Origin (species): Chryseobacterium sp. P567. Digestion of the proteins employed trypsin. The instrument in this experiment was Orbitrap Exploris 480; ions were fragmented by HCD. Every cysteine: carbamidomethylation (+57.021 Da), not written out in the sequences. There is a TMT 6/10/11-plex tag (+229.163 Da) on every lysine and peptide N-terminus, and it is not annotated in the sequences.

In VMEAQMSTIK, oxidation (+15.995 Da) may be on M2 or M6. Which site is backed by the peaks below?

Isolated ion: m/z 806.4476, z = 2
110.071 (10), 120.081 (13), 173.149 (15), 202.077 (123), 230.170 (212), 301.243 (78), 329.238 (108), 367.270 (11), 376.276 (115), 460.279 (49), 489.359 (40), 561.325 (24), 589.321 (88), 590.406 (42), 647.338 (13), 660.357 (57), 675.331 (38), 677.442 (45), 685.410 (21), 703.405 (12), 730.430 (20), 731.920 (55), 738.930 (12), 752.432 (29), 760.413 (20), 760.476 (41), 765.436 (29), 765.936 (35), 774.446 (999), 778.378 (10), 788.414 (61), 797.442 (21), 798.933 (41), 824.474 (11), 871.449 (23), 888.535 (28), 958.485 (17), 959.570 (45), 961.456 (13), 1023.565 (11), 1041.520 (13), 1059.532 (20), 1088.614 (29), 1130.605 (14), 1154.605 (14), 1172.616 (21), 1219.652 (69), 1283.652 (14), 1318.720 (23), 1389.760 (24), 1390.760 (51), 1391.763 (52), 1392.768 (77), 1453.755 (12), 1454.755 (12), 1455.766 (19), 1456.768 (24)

A modification at M6 accounts for b3+ at 589.321, b4+ at 660.357 and b5+ at 788.414, whereas one at M2 does not. The residue carrying it is M6: VMEAQM(+15.99)STIK.

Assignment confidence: 0.99
Fragment matches:
230.170	cleaved tag
301.243	a1+
329.238	b1+
376.276	y1+
460.279	b2+
489.359	y2+
561.325	a3+
589.321	b3+
590.406	y3+
660.357	b4+
677.442	y4+
760.476	y5-CH4SO+
774.446	parent-CH4SO++
788.414	b5+
797.442	parent-H2O++
824.474	y5+
871.449	b6-CH4SO+
888.535	y6-CH4SO+
958.485	b7-CH4SO+
959.570	y7-CH4SO+
1023.565	y7+
1059.532	b8-CH4SO+
1088.614	y8-CH4SO+
1172.616	b9-CH4SO+
1219.652	y9-CH4SO+
1283.652	y9+